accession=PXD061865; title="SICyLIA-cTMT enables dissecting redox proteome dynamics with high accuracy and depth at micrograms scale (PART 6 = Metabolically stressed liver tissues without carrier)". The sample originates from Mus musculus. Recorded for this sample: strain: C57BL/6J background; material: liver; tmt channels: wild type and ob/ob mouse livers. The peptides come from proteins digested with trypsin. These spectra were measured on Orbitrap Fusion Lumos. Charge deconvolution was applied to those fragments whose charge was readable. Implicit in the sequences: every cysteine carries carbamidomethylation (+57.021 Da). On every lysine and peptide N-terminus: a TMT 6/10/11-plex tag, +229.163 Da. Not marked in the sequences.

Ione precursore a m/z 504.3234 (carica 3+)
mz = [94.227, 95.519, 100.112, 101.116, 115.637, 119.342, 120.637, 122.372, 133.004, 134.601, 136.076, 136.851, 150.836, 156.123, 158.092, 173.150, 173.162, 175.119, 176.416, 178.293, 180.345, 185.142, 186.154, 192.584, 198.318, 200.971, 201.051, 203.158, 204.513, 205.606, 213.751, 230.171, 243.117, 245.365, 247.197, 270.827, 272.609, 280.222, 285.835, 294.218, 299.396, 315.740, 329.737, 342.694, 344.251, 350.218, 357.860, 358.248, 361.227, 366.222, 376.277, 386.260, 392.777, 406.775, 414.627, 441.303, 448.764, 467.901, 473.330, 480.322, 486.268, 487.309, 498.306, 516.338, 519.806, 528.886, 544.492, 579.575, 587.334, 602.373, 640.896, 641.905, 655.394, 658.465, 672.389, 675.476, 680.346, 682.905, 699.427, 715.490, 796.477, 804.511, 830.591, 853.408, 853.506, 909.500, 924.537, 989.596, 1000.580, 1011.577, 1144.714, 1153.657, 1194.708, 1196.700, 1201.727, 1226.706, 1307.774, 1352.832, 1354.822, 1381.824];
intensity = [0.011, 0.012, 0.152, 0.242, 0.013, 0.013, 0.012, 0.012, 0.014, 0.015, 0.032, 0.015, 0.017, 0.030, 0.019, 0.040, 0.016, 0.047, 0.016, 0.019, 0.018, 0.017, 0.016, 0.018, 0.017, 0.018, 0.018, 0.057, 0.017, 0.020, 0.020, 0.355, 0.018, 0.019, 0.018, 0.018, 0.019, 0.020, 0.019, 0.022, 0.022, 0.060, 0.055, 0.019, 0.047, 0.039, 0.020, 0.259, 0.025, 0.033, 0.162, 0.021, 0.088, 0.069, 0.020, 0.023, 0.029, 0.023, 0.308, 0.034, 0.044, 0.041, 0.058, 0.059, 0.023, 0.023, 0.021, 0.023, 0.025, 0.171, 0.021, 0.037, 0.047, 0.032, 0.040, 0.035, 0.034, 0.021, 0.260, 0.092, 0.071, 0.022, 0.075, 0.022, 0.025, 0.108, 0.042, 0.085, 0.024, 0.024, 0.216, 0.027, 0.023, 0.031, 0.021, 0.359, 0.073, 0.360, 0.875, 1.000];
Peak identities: 376.277 -> y1, 602.373 -> y3, 699.427 -> y4, 350.218 -> y4^2, 796.477 -> y5, 853.506 -> y6, 924.537 -> y7, 294.218 -> b1^2, 658.465 -> b2, 329.737 -> b2^2, 715.490 -> b3, 358.248 -> b3^2, 406.775 -> b4^2, 487.309 -> y2-H2O, 230.171 -> intact tag
Plausible peptides:
- KAGPPPEK	99%
Formula: C61[13C]12H122N13[15N]3O17
Precursor mass error: -0.3 ppm
Explained intensity: 23%
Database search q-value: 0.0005
Protein match: Heterogeneous nuclear ribonucleoprotein U-like protein 1 (Hnrnpul1, Q8VDM6)
Location: 601-608
Order taken from the database: P6-E7